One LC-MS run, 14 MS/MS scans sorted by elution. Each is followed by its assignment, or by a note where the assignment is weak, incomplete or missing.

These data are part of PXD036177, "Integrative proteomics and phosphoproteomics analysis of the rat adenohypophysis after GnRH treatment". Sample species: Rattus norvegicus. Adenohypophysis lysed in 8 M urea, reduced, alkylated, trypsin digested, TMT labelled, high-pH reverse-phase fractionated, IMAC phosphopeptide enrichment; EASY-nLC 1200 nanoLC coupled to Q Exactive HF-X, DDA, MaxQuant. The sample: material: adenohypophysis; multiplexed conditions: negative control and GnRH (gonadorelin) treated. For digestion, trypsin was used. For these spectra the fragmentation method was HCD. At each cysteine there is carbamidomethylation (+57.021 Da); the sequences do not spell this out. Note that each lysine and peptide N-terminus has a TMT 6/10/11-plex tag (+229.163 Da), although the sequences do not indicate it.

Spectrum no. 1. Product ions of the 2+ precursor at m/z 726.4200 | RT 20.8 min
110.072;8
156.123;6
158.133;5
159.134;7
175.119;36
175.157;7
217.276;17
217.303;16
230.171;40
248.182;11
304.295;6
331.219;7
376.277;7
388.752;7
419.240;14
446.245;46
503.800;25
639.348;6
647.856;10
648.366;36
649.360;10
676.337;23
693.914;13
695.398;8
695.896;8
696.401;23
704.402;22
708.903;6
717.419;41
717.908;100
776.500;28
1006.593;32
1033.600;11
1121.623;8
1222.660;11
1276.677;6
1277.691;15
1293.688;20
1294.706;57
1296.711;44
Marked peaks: [(175.119, "y_1"), (230.171, "cleaved tag"), (331.219, "b_1"), (388.752, "y_4^2+"), (419.240, "y_3"), (446.245, "b_2"), (503.800, "y_6^2+"), (676.337, "b_4"), (717.419, "prec-H2O^2+"), (717.908, "prec-NH3^2+"), (776.500, "y_4"), (1006.593, "y_6"), (1033.600, "b_5"), (1121.623, "y_7")]
Shortlist:
1. TDTEKPFR, 0.99
Chemical formula: C59[13C]8H108N14[15N]2O19
Precursor error: +4.7 ppm
Measured neutral mass: 1450.825 Da

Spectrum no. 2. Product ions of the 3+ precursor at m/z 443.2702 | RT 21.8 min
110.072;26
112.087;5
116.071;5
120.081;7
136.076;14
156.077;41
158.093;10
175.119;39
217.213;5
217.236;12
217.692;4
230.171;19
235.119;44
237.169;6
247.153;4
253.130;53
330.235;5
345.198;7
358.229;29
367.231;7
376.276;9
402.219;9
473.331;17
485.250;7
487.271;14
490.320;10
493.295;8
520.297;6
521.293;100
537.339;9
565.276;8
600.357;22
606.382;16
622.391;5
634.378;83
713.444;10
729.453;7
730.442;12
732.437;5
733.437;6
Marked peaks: [(110.072, "H immonium"), (230.171, "cleaved tag"), (367.231, "b_1"), (376.276, "y_1"), (490.320, "y_2"), (537.339, "b_3")]
Shortlist:
1. HVAVAMNK, 0.90
Chemical formula: C53[13C]8H104N14[15N]2O14S
Precursor error: +3.0 ppm
Measured neutral mass: 1326.789 Da

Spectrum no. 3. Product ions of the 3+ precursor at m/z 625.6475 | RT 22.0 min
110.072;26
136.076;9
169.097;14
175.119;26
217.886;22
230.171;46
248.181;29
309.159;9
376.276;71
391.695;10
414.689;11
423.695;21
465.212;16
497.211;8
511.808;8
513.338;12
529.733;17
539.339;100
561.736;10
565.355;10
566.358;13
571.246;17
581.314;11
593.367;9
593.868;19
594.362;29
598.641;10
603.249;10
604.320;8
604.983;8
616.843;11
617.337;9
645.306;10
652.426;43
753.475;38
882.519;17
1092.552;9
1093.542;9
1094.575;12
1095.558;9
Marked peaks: [(110.072, "H immonium"), (136.076, "Y immonium"), (230.171, "cleaved tag"), (376.276, "y_1"), (414.689, "b_5-H2O^2+"), (423.695, "b_5^2+"), (497.211, "b_6^2+"), (539.339, "y_2"), (561.736, "b_7^2+"), (603.249, "b_8-H2O^2+"), (645.306, "b_3"), (652.426, "y_3"), (753.475, "y_4"), (882.519, "y_5")]
Shortlist:
1. M[Oxidation]MHSNM[Oxidation]ETLYK, 0.75
2. MM[Oxidation]HSNM[Oxidation]ETLYK, 0.20
These differ only in where the modification sits.
Measured neutral mass: 1873.921 Da

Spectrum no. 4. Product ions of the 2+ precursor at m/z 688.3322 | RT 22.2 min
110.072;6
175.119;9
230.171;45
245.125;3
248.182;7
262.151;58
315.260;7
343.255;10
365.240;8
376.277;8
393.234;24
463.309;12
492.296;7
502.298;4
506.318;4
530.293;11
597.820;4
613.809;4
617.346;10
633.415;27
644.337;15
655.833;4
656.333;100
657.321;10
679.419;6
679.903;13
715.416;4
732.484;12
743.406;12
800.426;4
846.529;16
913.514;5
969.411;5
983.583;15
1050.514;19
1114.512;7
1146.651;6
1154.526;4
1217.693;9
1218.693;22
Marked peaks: [(175.119, "y_1"), (230.171, "cleaved tag"), (245.125, "y_2-NH3"), (262.151, "y_2"), (315.260, "a_1"), (343.255, "b_1"), (506.318, "b_2"), (656.333, "prec-CH4SO^2+"), (969.411, "y_8-CH4SO"), (1050.514, "b_7-CH4SO"), (1114.512, "b_7")]
Shortlist:
1. IYSM[Oxidation]CVDSR, 0.99
Chemical formula: C54[13C]4H95N14[15N]O19S2
Precursor error: +1.7 ppm
Measured neutral mass: 1374.650 Da
Further peaks fit a co-eluting peptide: YHNVGLSK (2+), giving y_1 376.277, y_2 463.309, b_2 530.293, y_4 633.415, b_3 644.337, y_5 732.484, b_4 743.406, b_5 800.426, y_6 846.529, b_6 913.514, y_7 983.583

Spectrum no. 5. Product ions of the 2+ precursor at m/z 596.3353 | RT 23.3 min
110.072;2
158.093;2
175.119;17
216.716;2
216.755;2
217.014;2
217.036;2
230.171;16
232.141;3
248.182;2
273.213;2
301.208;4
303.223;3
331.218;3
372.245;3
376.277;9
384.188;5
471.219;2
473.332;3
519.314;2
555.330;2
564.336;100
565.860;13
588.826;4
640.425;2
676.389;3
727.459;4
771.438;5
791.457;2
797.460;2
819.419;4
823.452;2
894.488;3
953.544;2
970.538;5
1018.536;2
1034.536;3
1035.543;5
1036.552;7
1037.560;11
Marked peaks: [(158.093, "y_1-NH3"), (175.119, "y_1"), (230.171, "cleaved tag"), (303.223, "a_1"), (331.218, "b_1"), (384.188, "y_3-NH3"), (471.219, "y_4-NH3"), (564.336, "prec-CH4SO^2+"), (640.425, "b_4-CH4SO"), (727.459, "b_5-CH4SO"), (791.457, "b_5"), (953.544, "b_7-CH4SO")]
Shortlist:
1. TM[Oxidation]IISPER, 0.90
Chemical formula: C48[13C]4H91N12[15N]O16S
Precursor error: +2.4 ppm
Measured neutral mass: 1190.656 Da

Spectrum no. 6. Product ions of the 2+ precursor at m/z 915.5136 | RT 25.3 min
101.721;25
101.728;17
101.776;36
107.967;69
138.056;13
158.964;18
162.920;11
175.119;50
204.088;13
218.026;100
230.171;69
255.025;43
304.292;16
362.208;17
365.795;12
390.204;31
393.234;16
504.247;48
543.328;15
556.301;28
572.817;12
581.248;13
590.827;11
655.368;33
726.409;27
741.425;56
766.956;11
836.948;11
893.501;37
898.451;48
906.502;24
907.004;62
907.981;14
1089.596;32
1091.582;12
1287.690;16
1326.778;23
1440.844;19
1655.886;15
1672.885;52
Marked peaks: [(175.119, "y_1"), (230.171, "cleaved tag"), (362.208, "a_1"), (390.204, "b_1"), (504.247, "b_2"), (543.328, "y_5"), (655.368, "y_10-NH3^2+"), (741.425, "y_7"), (906.502, "prec-H2O^2+"), (907.004, "prec-NH3^2+"), (1089.596, "b_5"), (1287.690, "b_7"), (1326.778, "y_10"), (1440.844, "y_11"), (1655.886, "b_11")]
Shortlist:
1. CNPMKPTPGTLR, 0.90
Chemical formula: C73[13C]8H138N20[15N]2O21S2
Precursor error: +3.8 ppm
Measured neutral mass: 1829.013 Da

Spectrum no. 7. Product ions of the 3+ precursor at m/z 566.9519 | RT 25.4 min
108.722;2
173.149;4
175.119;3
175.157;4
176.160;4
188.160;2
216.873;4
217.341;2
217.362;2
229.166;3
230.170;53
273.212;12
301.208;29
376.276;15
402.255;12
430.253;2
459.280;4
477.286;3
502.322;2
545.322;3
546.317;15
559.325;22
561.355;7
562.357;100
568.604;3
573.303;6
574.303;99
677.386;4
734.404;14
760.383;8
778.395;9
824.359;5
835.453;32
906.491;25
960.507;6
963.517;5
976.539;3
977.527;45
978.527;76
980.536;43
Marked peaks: [(175.119, "y_1"), (230.170, "cleaved tag"), (824.359, "y_7")]
Shortlist:
1. SVVCTVSSDCTVR, 0.60
Measured neutral mass: 1697.834 Da

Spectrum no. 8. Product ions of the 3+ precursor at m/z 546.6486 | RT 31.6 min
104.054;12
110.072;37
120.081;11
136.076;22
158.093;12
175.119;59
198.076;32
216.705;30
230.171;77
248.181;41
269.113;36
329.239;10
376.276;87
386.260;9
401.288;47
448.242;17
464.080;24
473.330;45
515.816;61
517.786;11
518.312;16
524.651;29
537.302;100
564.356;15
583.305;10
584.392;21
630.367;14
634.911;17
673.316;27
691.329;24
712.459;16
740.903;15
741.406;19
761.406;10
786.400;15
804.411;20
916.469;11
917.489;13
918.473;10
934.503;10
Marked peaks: [(104.054, "M immonium"), (136.076, "Y immonium"), (230.171, "cleaved tag"), (376.276, "y_1"), (473.330, "y_2"), (517.786, "b_7^2+"), (583.305, "b_8^2+")]
Shortlist:
1. GRPVTMYMPK, 0.90
Chemical formula: C68[13C]8H126N16[15N]2O17S2
Precursor error: +2.5 ppm
Measured neutral mass: 1636.924 Da

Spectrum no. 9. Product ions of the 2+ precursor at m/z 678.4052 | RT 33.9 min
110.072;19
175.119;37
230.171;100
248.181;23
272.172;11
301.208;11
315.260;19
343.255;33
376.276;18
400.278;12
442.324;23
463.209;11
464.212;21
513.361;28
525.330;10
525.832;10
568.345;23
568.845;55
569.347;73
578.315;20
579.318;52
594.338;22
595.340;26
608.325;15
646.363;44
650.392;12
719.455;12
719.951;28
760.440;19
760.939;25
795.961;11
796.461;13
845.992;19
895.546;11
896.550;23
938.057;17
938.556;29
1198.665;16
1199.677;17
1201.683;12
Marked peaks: [(230.171, "cleaved tag"), (301.208, "b_1"), (376.276, "y_1")]
Shortlist:
1. ASTSGLSFK, 0.55
Measured neutral mass: 1354.796 Da

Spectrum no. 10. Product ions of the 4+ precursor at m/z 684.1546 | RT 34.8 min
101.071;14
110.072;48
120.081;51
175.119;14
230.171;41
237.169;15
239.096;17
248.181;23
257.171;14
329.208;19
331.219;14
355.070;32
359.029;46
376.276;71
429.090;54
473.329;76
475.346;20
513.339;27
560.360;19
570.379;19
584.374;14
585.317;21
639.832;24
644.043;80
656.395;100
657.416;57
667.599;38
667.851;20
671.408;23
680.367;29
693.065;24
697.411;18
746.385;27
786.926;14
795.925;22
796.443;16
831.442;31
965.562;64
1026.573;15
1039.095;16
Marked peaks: [(120.081, "F immonium"), (230.171, "cleaved tag"), (237.169, "y_2^2+"), (329.208, "y_4^2+"), (376.276, "y_1"), (473.329, "y_2"), (560.360, "y_3"), (644.043, "b_11^3+"), (657.416, "y_4"), (693.065, "b_12^3+"), (965.562, "b_11^2+"), (1039.095, "b_12^2+")]
Shortlist:
1. KETKPVEVSEDFPSPK, 0.90
Chemical formula: C113[13C]16H209N23[15N]4O36
Precursor error: +4.4 ppm
Measured neutral mass: 2732.589 Da

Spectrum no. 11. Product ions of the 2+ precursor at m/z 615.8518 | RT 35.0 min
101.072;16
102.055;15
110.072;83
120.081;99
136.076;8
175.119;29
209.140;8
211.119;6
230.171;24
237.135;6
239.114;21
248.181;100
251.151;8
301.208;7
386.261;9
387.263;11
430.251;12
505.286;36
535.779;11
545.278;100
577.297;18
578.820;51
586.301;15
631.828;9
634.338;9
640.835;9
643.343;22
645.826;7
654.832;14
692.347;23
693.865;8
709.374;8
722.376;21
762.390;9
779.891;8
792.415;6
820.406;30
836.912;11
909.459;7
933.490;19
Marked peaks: [(101.072, "Q immonium"), (110.072, "H immonium"), (120.081, "F immonium"), (175.119, "y_1"), (230.171, "cleaved tag")]
Shortlist:
1. GLFPFHQR, 0.60
Measured neutral mass: 1229.689 Da

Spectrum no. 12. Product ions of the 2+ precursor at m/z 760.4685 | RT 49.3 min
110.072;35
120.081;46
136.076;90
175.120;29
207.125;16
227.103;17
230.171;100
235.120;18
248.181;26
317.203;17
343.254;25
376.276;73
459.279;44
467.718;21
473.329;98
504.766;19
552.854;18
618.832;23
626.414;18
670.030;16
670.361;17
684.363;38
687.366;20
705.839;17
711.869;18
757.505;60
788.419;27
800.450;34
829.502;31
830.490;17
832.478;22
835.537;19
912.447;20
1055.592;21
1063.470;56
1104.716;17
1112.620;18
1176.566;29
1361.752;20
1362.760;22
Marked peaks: [(120.081, "F immonium"), (230.171, "cleaved tag"), (343.254, "b_1"), (376.276, "y_1"), (832.478, "b_5"), (1055.592, "b_7-H2O")]
Shortlist:
1. LNFLDQIAK, 0.65
Measured neutral mass: 1518.922 Da

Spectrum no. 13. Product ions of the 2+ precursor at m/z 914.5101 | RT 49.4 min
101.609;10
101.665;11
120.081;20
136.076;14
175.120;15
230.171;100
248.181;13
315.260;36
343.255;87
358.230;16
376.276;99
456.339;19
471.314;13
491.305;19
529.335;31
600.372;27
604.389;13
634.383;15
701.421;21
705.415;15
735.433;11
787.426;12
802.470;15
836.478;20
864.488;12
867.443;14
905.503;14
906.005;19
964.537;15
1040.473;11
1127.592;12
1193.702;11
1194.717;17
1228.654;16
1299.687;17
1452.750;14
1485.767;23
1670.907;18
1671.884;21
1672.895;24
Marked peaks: [(136.076, "Y immonium"), (230.171, "cleaved tag"), (315.260, "a_1"), (343.255, "b_1"), (376.276, "y_1"), (491.305, "y_2"), (529.335, "b_2"), (600.372, "b_3"), (604.389, "y_3"), (701.421, "b_4"), (735.433, "y_4"), (836.478, "y_5"), (864.488, "b_5"), (905.503, "prec-H2O^2+"), (906.005, "prec-NH3^2+"), (964.537, "y_6"), (1127.592, "y_7"), (1228.654, "y_8"), (1299.687, "y_9"), (1452.750, "b_10"), (1485.767, "y_10")]
Shortlist:
1. IWATYQTMLDK, 0.99
Chemical formula: C79[13C]8H136N16[15N]2O22S
Precursor error: +2.7 ppm
Measured neutral mass: 1827.006 Da

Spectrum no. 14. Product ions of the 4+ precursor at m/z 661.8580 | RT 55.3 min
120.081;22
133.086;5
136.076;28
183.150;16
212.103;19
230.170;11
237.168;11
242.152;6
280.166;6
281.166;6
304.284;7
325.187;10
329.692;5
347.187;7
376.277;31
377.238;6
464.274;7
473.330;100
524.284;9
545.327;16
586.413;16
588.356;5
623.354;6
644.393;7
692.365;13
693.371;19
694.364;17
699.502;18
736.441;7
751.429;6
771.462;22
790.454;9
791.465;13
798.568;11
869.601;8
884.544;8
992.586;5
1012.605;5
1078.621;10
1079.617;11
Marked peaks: [(120.081, "F immonium"), (136.076, "Y immonium"), (230.170, "cleaved tag"), (237.168, "y_2^2+"), (242.152, "internal-LQ"), (376.277, "y_1"), (377.238, "b_1"), (464.274, "b_2"), (473.330, "y_2"), (588.356, "y_3"), (771.462, "b_5"), (884.544, "b_6"), (1012.605, "b_7")]
Shortlist:
1. FSPPILQLDEVDFYYDPK, 0.99
Chemical formula: C121[13C]8H188N22[15N]2O35
Precursor error: +5.7 ppm
Measured neutral mass: 2643.403 Da